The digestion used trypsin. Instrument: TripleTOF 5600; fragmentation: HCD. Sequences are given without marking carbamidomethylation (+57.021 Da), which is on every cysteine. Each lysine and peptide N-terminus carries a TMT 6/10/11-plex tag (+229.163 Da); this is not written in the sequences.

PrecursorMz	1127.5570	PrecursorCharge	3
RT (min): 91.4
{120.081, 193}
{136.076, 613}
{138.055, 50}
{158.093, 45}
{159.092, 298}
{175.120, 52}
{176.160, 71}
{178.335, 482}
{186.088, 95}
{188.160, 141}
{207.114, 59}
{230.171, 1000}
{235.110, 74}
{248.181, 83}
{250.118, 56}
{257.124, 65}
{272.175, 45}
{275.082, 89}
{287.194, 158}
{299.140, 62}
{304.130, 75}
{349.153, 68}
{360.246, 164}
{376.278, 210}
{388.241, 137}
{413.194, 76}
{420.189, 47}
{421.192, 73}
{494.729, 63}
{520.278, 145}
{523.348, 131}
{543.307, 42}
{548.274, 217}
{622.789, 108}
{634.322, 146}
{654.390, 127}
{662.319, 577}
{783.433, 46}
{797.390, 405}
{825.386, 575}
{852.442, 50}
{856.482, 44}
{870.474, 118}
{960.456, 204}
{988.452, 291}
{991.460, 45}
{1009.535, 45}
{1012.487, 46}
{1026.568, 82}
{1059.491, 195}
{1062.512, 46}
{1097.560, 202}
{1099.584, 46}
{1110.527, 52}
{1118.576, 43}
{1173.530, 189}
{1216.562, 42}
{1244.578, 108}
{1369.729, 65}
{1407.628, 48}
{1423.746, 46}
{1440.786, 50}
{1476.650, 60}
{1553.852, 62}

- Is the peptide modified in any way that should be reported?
  No, none to report.

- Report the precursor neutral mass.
  It comes to 3379.649 Da, via (m/z − 1.00728) × 3.

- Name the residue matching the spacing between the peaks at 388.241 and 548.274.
  Here the gap is 160.033, a match for cysteine (C) with carbamidomethylation with its residue mass of 160.031.

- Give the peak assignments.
  y1 376.278, y2 523.348, y3 654.390, y4 783.433, y5 870.474, y6 1026.568, y9 1369.729, y10 1440.786, y11 1553.852, b1 287.194, b2 388.241, b3 548.274, b4 662.319, b5 825.386, b6 988.452, b7 1059.491, b8 1173.530, b9 1244.578, b10 1407.628, y5-H2O 852.442, y6-NH3 1009.535, y10-NH3 1423.746, b11-H2O 1476.650, a2 360.246, a3 520.278, a4 634.322, a5 797.390, a6 960.456, int. AN-CO 158.093, int. AN 186.088, int. YA-CO 207.114, int. YA 235.110, int. ANA 257.124, int. CN 275.082, int. YAN 349.153, int. YANA 420.189, int. SFW 421.192, immonium F 120.081, immonium Y 136.076, immonium W 159.092, cleaved tag 230.171

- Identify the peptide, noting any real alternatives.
  GTCNYYANAYSFWLATIERSEMFK [99%]